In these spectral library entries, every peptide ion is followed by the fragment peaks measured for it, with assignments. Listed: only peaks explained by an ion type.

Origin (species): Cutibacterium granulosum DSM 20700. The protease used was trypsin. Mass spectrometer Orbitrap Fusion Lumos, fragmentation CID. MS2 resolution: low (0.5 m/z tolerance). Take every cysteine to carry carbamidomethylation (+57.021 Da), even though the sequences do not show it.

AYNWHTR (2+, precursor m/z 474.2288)
```text
207.1   47 "a(2)"
235.1   16 "b(2)"
276.2   29 "y(2)"
349.2   22 "b(3)"
357.4   29 "y(5) 2+"
413.2   46 "y(3)"
414.2   12 "y(3) 13C"
438.8   14 "y(6) 2+"
465.5   100 "precursor-H2O 2+"
507.2   13 "a(4)"
599.4   39 "y(4)"
600.3   6 "y(4) 13C"
644.2   9 "a(5)"
672.4   18 "b(5)"
713.4   60 "y(5)"
714.4   22 "y(5) 13C"
```
Reliability: high